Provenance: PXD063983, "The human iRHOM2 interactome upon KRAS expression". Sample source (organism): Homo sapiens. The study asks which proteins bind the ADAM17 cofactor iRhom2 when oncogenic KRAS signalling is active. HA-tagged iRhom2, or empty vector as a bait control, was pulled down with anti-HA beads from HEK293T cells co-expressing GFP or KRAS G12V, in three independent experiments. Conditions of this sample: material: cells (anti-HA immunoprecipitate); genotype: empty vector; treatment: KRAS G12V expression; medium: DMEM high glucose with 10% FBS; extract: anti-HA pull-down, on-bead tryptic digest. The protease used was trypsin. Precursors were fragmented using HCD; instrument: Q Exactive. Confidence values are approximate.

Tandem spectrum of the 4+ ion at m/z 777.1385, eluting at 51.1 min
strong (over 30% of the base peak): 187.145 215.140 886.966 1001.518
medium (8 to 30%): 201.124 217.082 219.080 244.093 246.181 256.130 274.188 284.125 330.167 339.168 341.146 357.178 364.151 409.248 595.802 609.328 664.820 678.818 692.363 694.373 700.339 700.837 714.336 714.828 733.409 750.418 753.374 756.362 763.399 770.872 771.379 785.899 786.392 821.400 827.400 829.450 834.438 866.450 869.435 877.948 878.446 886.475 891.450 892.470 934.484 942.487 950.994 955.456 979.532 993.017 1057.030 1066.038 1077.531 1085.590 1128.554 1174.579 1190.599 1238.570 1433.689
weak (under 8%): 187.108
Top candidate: TLTSQDDKPLNYGHALLPGEGAAM(+15.99)AEYVK
Match probability: 90%
Lower-ranked matches: none close
Modifications: oxidation on M24 | Monoisotopic mass: 3104.5125 Da | Backbone bonds with an ion: 11 of 28 | Protein: NF-kappa-B-activating protein (NKAP, Q8N5F7) | Location: 298-326 | Species: Homo sapiens | Order not shown by the fragments: T1-L2, T3-G13, H14-A15, P18-E20, G21-A22, A25-E26, V28-K29
Fragment matches:
187.145  a2
215.140  b2
244.093  int(GEG)
246.181  y2
284.125  int(PGE)
341.146  int(PGEG)
364.151  int(AEY)
409.248  y3
609.328  y5
692.363  y6-CH4SO
756.362  y6
763.399  y7-CH4SO
821.400  b15^2
827.400  y7
834.438  y8-CH4SO
869.435  b16-NH3^2
877.948  b16^2
878.446  b16^2+i
934.484  b17^2
955.456  y9
1077.531  y11-CH4SO
1174.579  y12-CH4SO
1238.570  y12
1433.689  b13